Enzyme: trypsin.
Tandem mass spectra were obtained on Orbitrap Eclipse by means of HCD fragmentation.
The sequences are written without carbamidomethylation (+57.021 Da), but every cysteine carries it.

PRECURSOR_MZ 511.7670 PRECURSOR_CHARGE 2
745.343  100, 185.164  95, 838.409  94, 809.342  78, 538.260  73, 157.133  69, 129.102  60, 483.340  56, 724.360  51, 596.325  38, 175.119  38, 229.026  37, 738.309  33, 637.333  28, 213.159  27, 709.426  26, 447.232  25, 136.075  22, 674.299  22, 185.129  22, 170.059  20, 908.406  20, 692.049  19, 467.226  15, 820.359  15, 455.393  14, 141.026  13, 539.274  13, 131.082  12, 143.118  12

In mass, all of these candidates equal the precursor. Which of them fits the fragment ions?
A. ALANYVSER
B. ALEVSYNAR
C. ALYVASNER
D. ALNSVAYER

Result: D, ALNSVAYER.

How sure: high
What each peak is:
136.075: Imm-Y
157.133: a2
175.119: y1
185.129: b2
467.226: y3
538.260: y4
539.274: b6-NH3
637.333: y5
724.360: y6
838.409: y7